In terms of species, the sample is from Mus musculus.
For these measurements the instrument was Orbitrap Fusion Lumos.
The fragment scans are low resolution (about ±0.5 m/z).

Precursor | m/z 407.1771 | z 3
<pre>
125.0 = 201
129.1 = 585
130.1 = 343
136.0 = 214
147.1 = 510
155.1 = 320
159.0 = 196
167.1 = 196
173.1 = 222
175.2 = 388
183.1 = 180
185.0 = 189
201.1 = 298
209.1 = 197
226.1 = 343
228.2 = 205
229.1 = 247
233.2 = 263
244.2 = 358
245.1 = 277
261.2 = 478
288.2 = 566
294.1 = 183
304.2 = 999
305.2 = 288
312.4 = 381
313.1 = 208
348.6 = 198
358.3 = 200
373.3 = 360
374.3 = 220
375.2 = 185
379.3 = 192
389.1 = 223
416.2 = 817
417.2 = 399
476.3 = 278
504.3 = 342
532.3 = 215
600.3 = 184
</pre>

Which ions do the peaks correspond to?
| m/z | ion |
|---|---|
| 129.1 | a1 or y1-H2O |
| 147.1 | y1 |
| 261.2 | y2 |
| 304.2 | b2 |
| 373.3 | b3-H3PO4 |
| 532.3 | y8^2 |

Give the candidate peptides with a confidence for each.
RFS(+79.97)MEDLNK (0.99)